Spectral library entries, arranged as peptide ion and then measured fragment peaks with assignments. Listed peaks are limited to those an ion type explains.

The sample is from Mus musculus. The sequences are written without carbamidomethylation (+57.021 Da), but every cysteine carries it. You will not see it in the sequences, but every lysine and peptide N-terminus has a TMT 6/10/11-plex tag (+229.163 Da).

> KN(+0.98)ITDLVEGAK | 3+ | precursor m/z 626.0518
516.312  100 <b5 2+>
230.171  42 <tag ion>
351.732  37 <b2 2+>
633.379  29 <y4>
504.336  27 <y3>
376.277  21 <y1>
572.854  17 <b6 2+>
579.336  13 <y9-NH3 2+>
1031.617  13 <b5>
732.448  11 <y5>
845.533  8 <y6>
Assignment confidence: firm, 99%